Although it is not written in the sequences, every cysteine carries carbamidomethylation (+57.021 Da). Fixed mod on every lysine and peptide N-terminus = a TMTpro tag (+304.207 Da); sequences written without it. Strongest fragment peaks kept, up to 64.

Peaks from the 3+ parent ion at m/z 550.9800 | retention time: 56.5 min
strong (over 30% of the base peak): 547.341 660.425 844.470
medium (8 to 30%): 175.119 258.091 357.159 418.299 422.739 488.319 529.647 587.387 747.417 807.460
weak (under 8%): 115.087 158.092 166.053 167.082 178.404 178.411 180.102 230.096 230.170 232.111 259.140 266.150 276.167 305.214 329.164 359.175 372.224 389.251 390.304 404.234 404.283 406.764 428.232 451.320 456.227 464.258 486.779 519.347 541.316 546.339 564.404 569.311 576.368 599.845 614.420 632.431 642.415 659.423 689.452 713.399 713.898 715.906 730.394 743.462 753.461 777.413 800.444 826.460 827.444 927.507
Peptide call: LELM(+15.99)PCVVLTR 0.99
Mods: oxidation on M4; Precursor mass error: +0.8 ppm; Bond coverage: 10 of 10; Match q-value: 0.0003; From protein: Msx2-interacting protein (SPEN, Q96T58); Position in protein: 872-882; Species: Homo sapiens; Residues whose order the peaks leave open: none
Fragment assignments: y1 175.119, y2 276.167, y3 389.251, y4 488.319, y5 587.387, y6 747.417, y7 844.470, y7^2+ 422.739, b1 418.299, b2 547.341, b3 660.425, b4 807.460, y1-NH3 158.092, y2-NH3 259.140, y3-NH3 372.224, y6-NH3 730.394, y7-H2O 826.460, y7-NH3 827.444, y8-CH4SO 927.507, b3-H2O 642.415, b4-CH4SO 743.462, a1 390.304, a2 519.347, a3 632.431, prec-CH4SO^3+ 529.647, int. PC-CO 230.096, int. PC 258.091, int. PCV 357.159, int. CVV 359.175, int. PCVV 456.227, int. PCVVL 569.311, tag ion 305.214

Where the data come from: The sample was prepared from Homo sapiens. Proteolysis was carried out with trypsin. The spectra come from Orbitrap Fusion Lumos, and fragmentation was by HCD.